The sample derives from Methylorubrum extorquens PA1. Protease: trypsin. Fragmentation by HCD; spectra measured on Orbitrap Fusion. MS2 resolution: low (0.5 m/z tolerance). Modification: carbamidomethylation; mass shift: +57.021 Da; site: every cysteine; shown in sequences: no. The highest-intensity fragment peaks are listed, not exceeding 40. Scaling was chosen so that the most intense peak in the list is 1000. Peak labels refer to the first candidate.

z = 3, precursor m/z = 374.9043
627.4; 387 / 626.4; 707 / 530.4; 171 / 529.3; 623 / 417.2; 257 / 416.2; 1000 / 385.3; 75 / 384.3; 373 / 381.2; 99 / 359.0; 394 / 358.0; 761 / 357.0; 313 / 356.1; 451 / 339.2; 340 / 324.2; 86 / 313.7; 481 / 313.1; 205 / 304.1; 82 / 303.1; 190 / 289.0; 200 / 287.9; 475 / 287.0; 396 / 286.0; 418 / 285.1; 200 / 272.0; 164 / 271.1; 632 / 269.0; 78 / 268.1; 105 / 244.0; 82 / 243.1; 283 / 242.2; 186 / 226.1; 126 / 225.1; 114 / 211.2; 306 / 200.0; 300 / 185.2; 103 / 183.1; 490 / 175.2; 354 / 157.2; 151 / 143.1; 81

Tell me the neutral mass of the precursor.
The value is 1121.691 Da, the product of (m/z − 1.00728) and 3.

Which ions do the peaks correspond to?
416.2 y(3); 626.4 y(5); 529.3 y(4); 313.7 y(5) 2+; 627.4 y(5) 13C; 384.3 b(5); 175.2 y(1); 417.2 y(3) 13C; 313.1 b(4); 285.1 y(2)-H2O or a(4); 303.1 y(2); 530.4 y(4) 13C; 185.2 b(2); 385.3 b(5) 13C

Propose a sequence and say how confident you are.
IAAGAIPLIQR [99%]